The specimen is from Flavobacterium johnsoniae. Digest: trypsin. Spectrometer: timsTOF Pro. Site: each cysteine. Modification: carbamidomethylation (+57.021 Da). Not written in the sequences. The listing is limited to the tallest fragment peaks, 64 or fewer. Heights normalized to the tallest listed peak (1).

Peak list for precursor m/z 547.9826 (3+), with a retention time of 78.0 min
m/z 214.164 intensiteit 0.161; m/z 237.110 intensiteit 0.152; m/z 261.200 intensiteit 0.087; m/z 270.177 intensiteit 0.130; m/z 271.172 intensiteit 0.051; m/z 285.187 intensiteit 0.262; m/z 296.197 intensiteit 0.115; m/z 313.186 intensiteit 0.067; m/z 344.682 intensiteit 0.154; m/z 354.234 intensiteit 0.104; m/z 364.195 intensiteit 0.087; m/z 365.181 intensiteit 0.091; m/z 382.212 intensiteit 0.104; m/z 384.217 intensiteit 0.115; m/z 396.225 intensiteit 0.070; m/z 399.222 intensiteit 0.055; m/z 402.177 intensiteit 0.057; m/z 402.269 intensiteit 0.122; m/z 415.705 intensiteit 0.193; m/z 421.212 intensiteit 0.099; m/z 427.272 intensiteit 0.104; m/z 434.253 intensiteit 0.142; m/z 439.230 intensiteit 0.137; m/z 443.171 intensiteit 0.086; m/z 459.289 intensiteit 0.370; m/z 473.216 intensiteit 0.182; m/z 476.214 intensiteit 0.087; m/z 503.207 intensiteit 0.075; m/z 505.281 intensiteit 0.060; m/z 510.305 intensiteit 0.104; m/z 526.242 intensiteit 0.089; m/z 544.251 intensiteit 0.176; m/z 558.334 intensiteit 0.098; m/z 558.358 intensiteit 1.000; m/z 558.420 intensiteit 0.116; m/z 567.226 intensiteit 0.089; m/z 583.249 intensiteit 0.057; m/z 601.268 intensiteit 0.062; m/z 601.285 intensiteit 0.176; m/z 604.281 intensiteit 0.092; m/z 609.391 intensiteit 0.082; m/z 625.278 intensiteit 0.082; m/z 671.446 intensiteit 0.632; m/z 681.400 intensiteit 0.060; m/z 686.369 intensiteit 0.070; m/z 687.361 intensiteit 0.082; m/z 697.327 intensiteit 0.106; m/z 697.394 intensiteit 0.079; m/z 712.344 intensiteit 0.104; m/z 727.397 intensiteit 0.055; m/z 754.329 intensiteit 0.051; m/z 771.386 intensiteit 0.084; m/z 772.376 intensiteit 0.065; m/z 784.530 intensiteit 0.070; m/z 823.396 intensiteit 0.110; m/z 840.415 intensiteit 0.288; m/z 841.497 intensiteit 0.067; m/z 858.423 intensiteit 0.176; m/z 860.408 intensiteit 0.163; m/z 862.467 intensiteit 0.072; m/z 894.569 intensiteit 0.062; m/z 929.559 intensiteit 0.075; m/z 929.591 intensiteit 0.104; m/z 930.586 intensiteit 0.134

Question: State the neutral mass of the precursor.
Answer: Computed: 1640.926 Da. Method: (m/z − 1.00728) × 3.

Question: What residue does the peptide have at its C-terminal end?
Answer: It is lysine (K).

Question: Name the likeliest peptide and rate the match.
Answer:
#1 QLACAGIGSLLVGAALK, 99%

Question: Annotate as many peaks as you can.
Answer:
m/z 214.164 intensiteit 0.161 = n/a; m/z 237.110 intensiteit 0.152 = n/a; m/z 261.200 intensiteit 0.087 = n/a; m/z 270.177 intensiteit 0.130 = n/a; m/z 271.172 intensiteit 0.051 = y6-NH3++; m/z 285.187 intensiteit 0.262 = a3; m/z 296.197 intensiteit 0.115 = n/a; m/z 313.186 intensiteit 0.067 = b3; m/z 344.682 intensiteit 0.154 = n/a; m/z 354.234 intensiteit 0.104 = n/a; m/z 364.195 intensiteit 0.087 = n/a; m/z 365.181 intensiteit 0.091 = n/a; m/z 382.212 intensiteit 0.104 = n/a; m/z 384.217 intensiteit 0.115 = n/a; m/z 396.225 intensiteit 0.070 = n/a; m/z 399.222 intensiteit 0.055 = n/a; m/z 402.177 intensiteit 0.057 = int(CAGI); m/z 402.269 intensiteit 0.122 = y4; m/z 415.705 intensiteit 0.193 = n/a; m/z 421.212 intensiteit 0.099 = n/a; m/z 427.272 intensiteit 0.104 = y9-H2O++; m/z 434.253 intensiteit 0.142 = n/a; m/z 439.230 intensiteit 0.137 = n/a; m/z 443.171 intensiteit 0.086 = n/a; m/z 459.289 intensiteit 0.370 = y5; m/z 473.216 intensiteit 0.182 = b4; m/z 476.214 intensiteit 0.087 = n/a; m/z 503.207 intensiteit 0.075 = n/a; m/z 505.281 intensiteit 0.060 = n/a; m/z 510.305 intensiteit 0.104 = n/a; m/z 526.242 intensiteit 0.089 = b5-H2O; m/z 544.251 intensiteit 0.176 = b5; m/z 558.334 intensiteit 0.098 = n/a; m/z 558.358 intensiteit 1.000 = y6; m/z 558.420 intensiteit 0.116 = n/a; m/z 567.226 intensiteit 0.089 = n/a; m/z 583.249 intensiteit 0.057 = n/a; m/z 601.268 intensiteit 0.062 = b6; m/z 601.285 intensiteit 0.176 = n/a; m/z 604.281 intensiteit 0.092 = n/a; m/z 609.391 intensiteit 0.082 = n/a; m/z 625.278 intensiteit 0.082 = n/a; m/z 671.446 intensiteit 0.632 = y7; m/z 681.400 intensiteit 0.060 = n/a; m/z 686.369 intensiteit 0.070 = n/a; m/z 687.361 intensiteit 0.082 = n/a; m/z 697.327 intensiteit 0.106 = b7-NH3; m/z 697.394 intensiteit 0.079 = n/a; m/z 712.344 intensiteit 0.104 = n/a; m/z 727.397 intensiteit 0.055 = n/a; m/z 754.329 intensiteit 0.051 = n/a; m/z 771.386 intensiteit 0.084 = b8; m/z 772.376 intensiteit 0.065 = n/a; m/z 784.530 intensiteit 0.070 = y8; m/z 823.396 intensiteit 0.110 = n/a; m/z 840.415 intensiteit 0.288 = b9-H2O; m/z 841.497 intensiteit 0.067 = n/a; m/z 858.423 intensiteit 0.176 = b9; m/z 860.408 intensiteit 0.163 = n/a; m/z 862.467 intensiteit 0.072 = n/a; m/z 894.569 intensiteit 0.062 = n/a; m/z 929.559 intensiteit 0.075 = n/a; m/z 929.591 intensiteit 0.104 = n/a; m/z 930.586 intensiteit 0.134 = n/a

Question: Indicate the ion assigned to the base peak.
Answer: It is y6 at m/z 558.358: the last 6 residues (VGAALK), charge 1+.

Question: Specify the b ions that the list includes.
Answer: b3, b4, b5, b6, b8 and b9.